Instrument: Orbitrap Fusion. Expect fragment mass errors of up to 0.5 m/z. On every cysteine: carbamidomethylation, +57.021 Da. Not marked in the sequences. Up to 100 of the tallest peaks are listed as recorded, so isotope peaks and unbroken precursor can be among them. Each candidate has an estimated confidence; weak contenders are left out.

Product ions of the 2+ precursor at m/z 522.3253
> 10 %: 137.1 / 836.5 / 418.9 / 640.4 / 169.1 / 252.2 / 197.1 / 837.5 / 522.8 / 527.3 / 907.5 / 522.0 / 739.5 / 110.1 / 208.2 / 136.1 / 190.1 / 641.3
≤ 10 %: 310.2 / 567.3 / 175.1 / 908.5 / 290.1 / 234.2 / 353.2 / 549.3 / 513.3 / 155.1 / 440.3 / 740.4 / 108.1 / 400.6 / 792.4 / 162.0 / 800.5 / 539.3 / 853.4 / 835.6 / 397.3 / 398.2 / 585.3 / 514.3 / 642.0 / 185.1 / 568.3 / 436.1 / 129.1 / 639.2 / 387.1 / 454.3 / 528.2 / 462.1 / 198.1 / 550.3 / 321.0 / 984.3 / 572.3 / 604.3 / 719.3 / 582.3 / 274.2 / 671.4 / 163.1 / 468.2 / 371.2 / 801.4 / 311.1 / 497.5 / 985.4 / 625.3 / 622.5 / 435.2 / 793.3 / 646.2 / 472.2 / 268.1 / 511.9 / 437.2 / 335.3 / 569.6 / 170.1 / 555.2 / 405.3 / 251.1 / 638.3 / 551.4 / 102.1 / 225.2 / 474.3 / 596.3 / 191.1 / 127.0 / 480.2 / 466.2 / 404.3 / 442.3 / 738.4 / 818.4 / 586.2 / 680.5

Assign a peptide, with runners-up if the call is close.
K(+8.01)APVISSTPK(+8.01)
Estimated confidence: 0.99

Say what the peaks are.
137.1 (y1-H2O) | 155.1 (y1) | 190.1 (b2-H2O) | 208.2 (b2) | 234.2 (y2-H2O) | 252.2 (y2) | 335.3 (y3-H2O) | 353.2 (y3) | 404.3 (b4) | 418.9 (y8++) | 440.3 (y4) | 527.3 (y5) | 528.2 (y5 isotope) | 604.3 (b6) | 640.4 (y6) | 641.3 (y6 isotope) | 739.5 (y7) | 740.4 (y7 isotope) | 792.4 (b8) | 793.3 (b8 isotope) | 836.5 (y8) | 837.5 (y8 isotope) | 907.5 (y9) | 908.5 (y9 isotope)

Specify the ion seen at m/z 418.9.
At m/z 418.9: y8++, corresponding to the last 8 residues (PVISSTPK), charge 2+.

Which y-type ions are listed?
y1, y2, y3, y4, y5, y6, y7, y8 and y9.